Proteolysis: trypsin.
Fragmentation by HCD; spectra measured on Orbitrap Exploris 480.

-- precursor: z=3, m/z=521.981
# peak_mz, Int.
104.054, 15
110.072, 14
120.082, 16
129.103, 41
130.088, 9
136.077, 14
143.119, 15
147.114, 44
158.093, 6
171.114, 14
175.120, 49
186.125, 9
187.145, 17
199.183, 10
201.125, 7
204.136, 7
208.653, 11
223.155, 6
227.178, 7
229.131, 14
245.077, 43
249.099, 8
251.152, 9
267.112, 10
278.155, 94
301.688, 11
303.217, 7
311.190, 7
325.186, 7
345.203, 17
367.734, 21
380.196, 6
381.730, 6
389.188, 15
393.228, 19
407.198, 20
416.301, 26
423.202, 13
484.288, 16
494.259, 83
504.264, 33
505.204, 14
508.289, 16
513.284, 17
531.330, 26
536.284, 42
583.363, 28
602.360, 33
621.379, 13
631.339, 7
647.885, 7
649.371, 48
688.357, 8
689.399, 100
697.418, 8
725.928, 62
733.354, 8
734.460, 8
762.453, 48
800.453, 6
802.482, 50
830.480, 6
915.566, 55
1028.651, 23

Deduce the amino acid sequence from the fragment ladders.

The precursor m/z of 521.981 at charge 3+ translates to a neutral mass of 1562.921 Da.

y series, C-terminal residue first, counted from water plus a proton (19.018):
y1 175.120: +156.102 = R
y2 303.217: +128.097 = K
y3 416.301: +113.084 = L/I
y4 531.330: +115.029 = D
y5 602.360: +71.030 = A
y6 689.399: +87.039 = S
y7 802.482: +113.083 = L/I
y8 915.566: +113.084 = L/I
y9 1028.651: +113.085 = L/I
Remainder from the last y ion to MH+: 535.28 = a stretch of undetermined residues

b ladder, starting at 1.007 for a proton, read from the N-terminus:
b2 171.114: +170.107 = a gap (could be A + V, or G + L/I, in either order)
b? 536.284: +365.170 = a stretch of undetermined residues
b? 649.371: +113.087 = L/I
b? 762.453: +113.082 = L/I

These singly charged ions give only part of the sequence: <gap 170.107><gap 365.170>LLLSADLKR. L = Leu or Ile.

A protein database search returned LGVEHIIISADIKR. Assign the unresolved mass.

- LG: calculated 170.106, observed 170.107
- VEH: calculated 365.170, observed 365.170
Peptide mass: 1562.914 Da (calculated).

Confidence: 99%
Explained peaks: 110.072 imm H, 143.119 a2, 158.093 y1-NH3, 171.114 b2, 175.120 y1, 199.183 II-CO internal, 201.125 IS internal, 208.653 y3++, 223.155 HI-CO internal, 227.178 II internal, 249.099 EH-H2O internal, 251.152 HI internal, 267.112 EH internal, 301.688 y5++, 303.217 y2, 325.186 b6++, 345.203 y6++, 380.196 EHI internal, 381.730 b7++, 393.228 y7-NH3++, 416.301 y3, 423.202 GVEH internal, 484.288 y13+++, 508.289 a5, 531.330 y4, 536.284 b5, 583.363 y10++, 602.360 y5, 621.379 a6, 647.885 y11++, 649.371 b6, 689.399 y6, 697.418 y12++, 725.928 y13++, 734.460 a7, 762.453 b7, 802.482 y7, 915.566 y8, 1028.651 y9